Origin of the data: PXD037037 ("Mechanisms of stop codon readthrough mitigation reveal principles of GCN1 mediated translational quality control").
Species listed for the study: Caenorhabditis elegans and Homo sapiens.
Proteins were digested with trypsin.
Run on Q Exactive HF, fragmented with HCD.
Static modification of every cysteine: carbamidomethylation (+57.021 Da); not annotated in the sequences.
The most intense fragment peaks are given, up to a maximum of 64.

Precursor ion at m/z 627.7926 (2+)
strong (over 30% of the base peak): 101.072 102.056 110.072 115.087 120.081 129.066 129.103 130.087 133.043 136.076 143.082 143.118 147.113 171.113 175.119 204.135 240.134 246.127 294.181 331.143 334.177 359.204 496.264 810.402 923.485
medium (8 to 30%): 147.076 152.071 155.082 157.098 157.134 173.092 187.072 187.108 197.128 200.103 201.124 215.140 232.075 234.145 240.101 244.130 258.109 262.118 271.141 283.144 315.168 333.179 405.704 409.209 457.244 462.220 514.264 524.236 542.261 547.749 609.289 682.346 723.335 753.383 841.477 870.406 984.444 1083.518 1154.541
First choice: AAQNFNFEEGK
ID confidence: very high
PTMs: none; Molecular formula: C55H79N15O19; Mass error: +2.4 ppm; Share of listed intensity explained: 33%; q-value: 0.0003; Taxon: Caenorhabditis elegans; Neutral mass: 1253.571 Da; Residues whose order the peaks leave open: none
Annotation:
- imm Q, 101.07
- imm E, 102.06
- a(2), 115.09
- imm F, 120.08
- y(1)-H2O, 129.10
- y(1)-NH3, 130.09
- b(2), 143.08
- y(1), 147.11
- y(2)-NH3, 187.11
- y(2), 204.14
- b(3), 271.14
- y(3)-H2O, 315.17
- y(3), 333.18
- y(4), 462.22
- y(9)-H2O++, 547.75
- y(5), 609.29
- y(6), 723.34
- y(7), 870.41
- y(8), 984.44